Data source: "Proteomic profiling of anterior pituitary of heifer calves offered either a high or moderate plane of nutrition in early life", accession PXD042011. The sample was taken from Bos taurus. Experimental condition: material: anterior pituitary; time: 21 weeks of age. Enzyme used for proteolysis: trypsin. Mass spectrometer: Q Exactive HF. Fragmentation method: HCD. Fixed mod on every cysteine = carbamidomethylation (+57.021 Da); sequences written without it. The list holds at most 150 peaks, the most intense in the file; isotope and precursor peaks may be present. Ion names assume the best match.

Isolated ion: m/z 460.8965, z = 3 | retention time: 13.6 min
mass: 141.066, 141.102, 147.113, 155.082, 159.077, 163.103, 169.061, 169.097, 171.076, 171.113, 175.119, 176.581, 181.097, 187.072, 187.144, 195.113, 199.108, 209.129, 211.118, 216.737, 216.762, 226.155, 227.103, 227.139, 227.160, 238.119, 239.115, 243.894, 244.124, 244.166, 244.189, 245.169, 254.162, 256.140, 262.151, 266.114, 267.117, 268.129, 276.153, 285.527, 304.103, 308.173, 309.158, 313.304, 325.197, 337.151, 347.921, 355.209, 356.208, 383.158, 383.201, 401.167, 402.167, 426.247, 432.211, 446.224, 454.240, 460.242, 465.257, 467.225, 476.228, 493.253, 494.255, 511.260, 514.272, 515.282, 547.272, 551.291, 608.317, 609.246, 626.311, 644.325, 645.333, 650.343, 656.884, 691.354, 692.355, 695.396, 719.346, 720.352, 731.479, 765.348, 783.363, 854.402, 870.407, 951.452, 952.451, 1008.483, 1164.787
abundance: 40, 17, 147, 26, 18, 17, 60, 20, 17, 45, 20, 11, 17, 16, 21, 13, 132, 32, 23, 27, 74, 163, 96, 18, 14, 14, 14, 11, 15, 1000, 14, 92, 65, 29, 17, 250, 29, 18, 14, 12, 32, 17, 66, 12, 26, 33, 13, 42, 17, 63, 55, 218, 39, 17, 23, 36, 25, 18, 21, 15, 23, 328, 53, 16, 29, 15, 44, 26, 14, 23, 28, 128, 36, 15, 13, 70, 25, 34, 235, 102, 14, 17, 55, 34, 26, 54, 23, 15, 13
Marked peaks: 147.113 y1; 244.166 y2; 446.224 y4; 547.272 y5; 644.325 y6; 187.072 b2; 511.260 b5; 608.317 b6; 226.155 y2-H2O; 227.139 y2-NH3; 169.061 b2-H2O; 266.114 b3-H2O; 337.151 b4-H2O; 493.253 b5-H2O; 719.346 b7-H2O; 159.077 a2; 141.102 internal PA-CO; 155.082 internal GP; 169.097 internal PA; 171.113 internal PT-CO; 181.097 internal PT-H2O; 199.108 internal PT; 227.103 internal PE; 254.162 internal RP; 325.197 internal PAR; 383.201 internal RPE; 401.167 internal PTSD; 454.240 internal ARPE; 551.291 internal PARPE; 227.160 y2-H2O 13C; 245.169 y2 13C; 267.117 b3-H2O 13C; 402.167 internal PTSD 13C; 494.255 b5-H2O 13C; 645.333 y6 13C; 720.352 b7-H2O 13C
First choice: EGPARPEPTSDPK (confident)
Mass error: -0.3 ppm; Matched intensity: 73%; Backbone bonds with an ion: 8 of 12; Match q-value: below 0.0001; Residues whose order the peaks leave open: E1-G2, P3-R5, S10-D11